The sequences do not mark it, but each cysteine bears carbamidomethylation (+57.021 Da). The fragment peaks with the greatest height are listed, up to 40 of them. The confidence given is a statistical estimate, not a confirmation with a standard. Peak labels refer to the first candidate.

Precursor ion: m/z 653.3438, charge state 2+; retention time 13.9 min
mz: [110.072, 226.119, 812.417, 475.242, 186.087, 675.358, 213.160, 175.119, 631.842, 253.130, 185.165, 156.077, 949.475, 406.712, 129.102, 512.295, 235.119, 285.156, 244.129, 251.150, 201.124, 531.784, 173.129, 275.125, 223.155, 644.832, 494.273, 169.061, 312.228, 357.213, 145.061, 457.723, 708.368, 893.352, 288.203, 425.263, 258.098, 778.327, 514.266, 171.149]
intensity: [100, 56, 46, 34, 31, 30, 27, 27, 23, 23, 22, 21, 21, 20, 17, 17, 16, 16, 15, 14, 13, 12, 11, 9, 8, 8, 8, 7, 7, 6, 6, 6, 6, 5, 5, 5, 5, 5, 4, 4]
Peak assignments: 175.119 = y1 +R, 288.203 = y2 +L, 425.263 = y3 +H, 512.295 = y4 +S, 675.358 = y5 +Y, 812.417 = y6 +H, 406.712 = y6^2+, 949.475 = y7 +H, 475.242 = y7^2+, 531.784 = y8^2+ +L, 145.061 = b1 +[Carbamyl]-T, 244.129 = b2 +V, 357.213 = b3 +L, 494.273 = b4 +H, 226.119 = b2-H2O, 644.832 = p-NH3^2+, 185.165 = VL-CO internal, 213.160 = VL internal, 223.155 = LH-CO internal, 251.150 = LH internal, 275.125 = HH internal, 110.072 = imm. H
What it could be:
- [Carbamyl]-TVLHHYSHLR (prob. 0.90)
Elemental formula: C58H88N20O15 | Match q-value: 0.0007 | Observed mass: 1304.673 Da | Residues the ladder does not order: none

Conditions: Proteolysis was carried out with trypsin. Instrument: Q Exactive, HCD.